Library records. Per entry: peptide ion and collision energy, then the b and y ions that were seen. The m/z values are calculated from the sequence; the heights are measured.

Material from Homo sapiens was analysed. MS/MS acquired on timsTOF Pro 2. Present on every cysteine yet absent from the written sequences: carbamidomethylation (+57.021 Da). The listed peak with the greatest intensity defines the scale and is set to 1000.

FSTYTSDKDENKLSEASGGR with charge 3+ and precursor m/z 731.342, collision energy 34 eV
336.155 386 "b3"
376.194 723 "y4"
447.231 812 "y5"
499.219 743 "b4"
509.767 376 "y10^2"
574.289 376 "y11^2"
576.274 673 "y6"
600.266 594 "b5"
631.802 178 "y12^2"
663.306 723 "y7"
695.850 584 "y13^2"
708.818 287 "b12^2"
765.360 307 "b13^2"
776.390 485 "y8"
796.879 109 "y15^2"
808.876 485 "b14^2"
847.403 1000 "y16^2"
952.431 327 "b17^2"
979.458 436 "y18^2"
1022.975 109 "y19^2"
1045.447 525 "b9"
1147.570 822 "y11"
1262.597 99 "y12"
1288.533 129 "b11"
1416.628 109 "b12"

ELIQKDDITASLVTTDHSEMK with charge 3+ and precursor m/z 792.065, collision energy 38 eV
316.147 353 "y5^2"
474.708 676 "y8^2"
524.242 544 "y9^2"
528.782 353 "b9^2"
607.817 1000 "b11^2"
664.359 618 "b12^2"
766.885 515 "y14^2"
842.425 750 "b7"
847.361 147 "y7"
945.959 838 "y17^2"
948.409 471 "y8"
1047.478 735 "y9"
1214.626 809 "b11"

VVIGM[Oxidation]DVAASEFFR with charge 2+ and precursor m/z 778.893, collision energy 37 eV
199.144 277 "b2"
312.228 155 "b3"
322.187 117 "y2"
369.250 205 "b4"
469.256 198 "y3"
516.285 193 "b5"
598.298 126 "y4"
631.312 95 "b6"
685.330 401 "y5"
730.380 146 "b7"
756.367 565 "y6"
801.417 31 "b8"
827.405 1000 "y7"
872.455 62 "b9"
926.473 107 "y8"
1041.500 160 "y9"
1088.529 215 "b11"
1188.535 122 "y10"
1245.557 186 "y11"
1358.641 215 "y12"
1457.709 26 "y13"

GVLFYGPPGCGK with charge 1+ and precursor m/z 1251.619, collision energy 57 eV
421.186 466 "y4"
518.239 379 "y5"
580.313 414 "b5"
615.292 741 "y6"
637.334 466 "b6"
672.313 1000 "y7"
734.387 86 "b7"
831.440 86 "b8"
835.377 259 "y8"
888.461 233 "b9"
982.445 457 "y9"
1048.492 86 "b10"
1095.529 371 "y10"
1105.514 535 "b11"

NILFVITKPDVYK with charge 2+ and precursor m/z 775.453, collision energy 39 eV
228.134 243 "b2"
310.176 115 "y2"
341.218 712 "b3"
409.245 136 "y3"
488.287 627 "b4"
524.271 109 "y4"
587.355 260 "b5"
621.324 1000 "y5"
700.439 171 "b6"
749.419 185 "y6"
801.487 37 "b7"
850.467 592 "y7"
929.582 15 "b8"
963.551 501 "y8"
1062.619 404 "y9"
1141.662 18 "b10"
1209.688 399 "y10"
1240.730 41 "b11"
1322.772 188 "y11"
1403.793 18 "b12"

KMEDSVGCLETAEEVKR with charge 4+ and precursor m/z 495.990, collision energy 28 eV
303.214 669 "y2"
330.687 539 "y5^2"
366.206 365 "y6^2"
389.185 322 "b3"
402.282 200 "y3"
416.730 583 "y7^2"
481.251 365 "y8^2"
504.212 322 "b4"
531.325 878 "y4"
537.793 209 "y9^2"
575.249 330 "b10^2"
591.244 513 "b5"
646.319 330 "y11^2"
660.367 400 "y5"
690.313 443 "b6"
731.405 800 "y6"
747.334 217 "b7"
832.452 478 "y7"
907.365 87 "b8"
961.495 200 "y8"
1074.579 1000 "y9"

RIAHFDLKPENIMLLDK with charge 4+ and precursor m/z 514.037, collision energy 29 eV
239.648 880 "b4^2"
262.140 360 "y2"
313.182 130 "b5^2"
341.230 420 "b3"
370.696 310 "b6^2"
375.224 450 "y3"
427.238 310 "b7^2"
478.288 370 "b4"
488.308 250 "y4"
619.348 200 "y5"
625.357 550 "b5"
657.378 240 "y11^2"
740.384 490 "b6"
853.468 1000 "b7"